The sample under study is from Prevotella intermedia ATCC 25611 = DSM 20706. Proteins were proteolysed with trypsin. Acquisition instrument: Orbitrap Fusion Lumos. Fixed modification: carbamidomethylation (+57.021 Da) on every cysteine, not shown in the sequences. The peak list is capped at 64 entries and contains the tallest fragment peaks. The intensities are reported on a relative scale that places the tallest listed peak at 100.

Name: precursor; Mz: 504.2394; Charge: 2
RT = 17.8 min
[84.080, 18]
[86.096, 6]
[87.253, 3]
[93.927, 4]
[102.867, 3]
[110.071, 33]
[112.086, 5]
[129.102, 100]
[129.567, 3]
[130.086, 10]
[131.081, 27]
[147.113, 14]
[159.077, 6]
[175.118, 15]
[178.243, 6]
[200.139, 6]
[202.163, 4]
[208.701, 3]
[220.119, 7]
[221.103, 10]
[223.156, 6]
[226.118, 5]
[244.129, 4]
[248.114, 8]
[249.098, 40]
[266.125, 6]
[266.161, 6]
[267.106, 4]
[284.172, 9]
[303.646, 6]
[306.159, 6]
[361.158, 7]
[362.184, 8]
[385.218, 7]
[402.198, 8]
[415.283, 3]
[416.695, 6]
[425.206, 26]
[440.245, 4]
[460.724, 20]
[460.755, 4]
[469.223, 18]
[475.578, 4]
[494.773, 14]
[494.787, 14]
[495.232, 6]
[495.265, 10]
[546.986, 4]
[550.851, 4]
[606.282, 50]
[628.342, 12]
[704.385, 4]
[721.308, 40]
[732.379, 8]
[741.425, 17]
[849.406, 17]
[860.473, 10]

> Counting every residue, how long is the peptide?
It has 8 residues.

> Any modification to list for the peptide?
No, there is none to report.

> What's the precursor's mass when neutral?
1006.464 Da, the result of (m/z minus 1.00728) times 2.

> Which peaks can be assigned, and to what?
immonium K-17 84.080
immonium H 110.071
immonium R-17 112.086
a2 131.081
b2 159.077
y1 175.118
internal AK 200.139
internal KD 244.129
y4^2 303.646
y2 306.159
y5^2 361.158
b4 402.198
y6-17^2 416.695
y6^2 425.206
y7^2 460.724
y3 469.223
p-18^2 495.232
y4 606.282
y5 721.308
y6 849.406

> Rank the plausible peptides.
SAKDHYMR (prob. 0.99)